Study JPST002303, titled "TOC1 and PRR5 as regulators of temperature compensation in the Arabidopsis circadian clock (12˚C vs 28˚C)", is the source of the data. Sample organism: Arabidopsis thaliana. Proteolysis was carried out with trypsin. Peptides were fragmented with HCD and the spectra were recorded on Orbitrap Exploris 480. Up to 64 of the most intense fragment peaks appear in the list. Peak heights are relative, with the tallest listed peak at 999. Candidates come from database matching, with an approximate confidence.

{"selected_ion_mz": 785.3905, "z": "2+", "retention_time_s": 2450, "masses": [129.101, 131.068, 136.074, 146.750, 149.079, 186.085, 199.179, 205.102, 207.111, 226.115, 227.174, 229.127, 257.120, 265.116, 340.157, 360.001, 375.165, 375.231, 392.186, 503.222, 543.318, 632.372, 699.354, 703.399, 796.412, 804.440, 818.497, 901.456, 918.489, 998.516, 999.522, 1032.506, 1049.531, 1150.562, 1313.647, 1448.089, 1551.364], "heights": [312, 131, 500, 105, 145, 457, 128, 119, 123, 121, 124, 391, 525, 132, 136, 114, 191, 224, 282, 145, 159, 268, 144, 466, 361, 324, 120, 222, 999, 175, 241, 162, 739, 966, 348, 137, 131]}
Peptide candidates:
#1 AGGAYTMNTASAVTVR (90%)
Theoretical neutral mass: 1568.7617 Da
Intensity explained: 66%
Backbone bonds with an ion: 9 of 15
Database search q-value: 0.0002
Observed mass: 1568.766 Da
Explained peaks: 136.074 imm(Y); 186.085 b3; 229.127 a4; 257.120 b4; 265.116 int YT; 375.231 y3; 503.222 b6-H2O; 632.372 y6; 703.399 y7; 804.440 y8; 901.456 y9-NH3; 918.489 y9; 1032.506 y10-NH3; 1049.531 y10; 1150.562 y11; 1313.647 y12